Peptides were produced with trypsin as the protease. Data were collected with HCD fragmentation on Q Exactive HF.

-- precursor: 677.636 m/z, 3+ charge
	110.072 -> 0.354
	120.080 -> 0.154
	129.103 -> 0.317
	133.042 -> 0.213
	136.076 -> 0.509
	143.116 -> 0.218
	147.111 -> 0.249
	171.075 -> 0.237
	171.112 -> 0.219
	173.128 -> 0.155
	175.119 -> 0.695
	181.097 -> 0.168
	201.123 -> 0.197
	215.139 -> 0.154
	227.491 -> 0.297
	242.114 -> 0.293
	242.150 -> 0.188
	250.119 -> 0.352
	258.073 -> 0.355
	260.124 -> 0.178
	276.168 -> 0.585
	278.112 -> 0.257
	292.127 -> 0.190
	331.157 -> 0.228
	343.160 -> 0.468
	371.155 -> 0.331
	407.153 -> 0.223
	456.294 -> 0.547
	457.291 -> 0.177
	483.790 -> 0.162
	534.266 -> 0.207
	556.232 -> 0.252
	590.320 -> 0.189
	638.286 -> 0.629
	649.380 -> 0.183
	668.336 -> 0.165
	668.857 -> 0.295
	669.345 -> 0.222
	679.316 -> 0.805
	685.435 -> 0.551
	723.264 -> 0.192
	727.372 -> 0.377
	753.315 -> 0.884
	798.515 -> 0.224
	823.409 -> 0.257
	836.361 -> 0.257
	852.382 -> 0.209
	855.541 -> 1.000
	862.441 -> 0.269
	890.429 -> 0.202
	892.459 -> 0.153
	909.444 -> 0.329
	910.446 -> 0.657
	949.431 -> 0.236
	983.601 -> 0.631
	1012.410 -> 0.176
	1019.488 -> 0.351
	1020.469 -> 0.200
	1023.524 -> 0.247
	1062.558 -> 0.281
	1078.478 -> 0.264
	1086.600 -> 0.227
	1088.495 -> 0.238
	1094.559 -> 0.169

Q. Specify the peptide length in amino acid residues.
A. Number of residues: 16.

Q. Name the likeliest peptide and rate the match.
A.
* LNDRLDYEC[+57.0215]VDGYENR | almost certain

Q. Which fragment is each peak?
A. y1 (175.119) | y5 (638.286) | y6 (753.315) | y7 (852.382) | y8 (1012.410) | b3 (343.160) | b6 (727.372) | b7 (890.429) | y13-NH3^2 (836.361) | a7 (862.441) | internal YEN (407.153) | C(cam) immonium (133.042) | Y immonium (136.076)

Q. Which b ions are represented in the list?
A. b3, b6 and b7.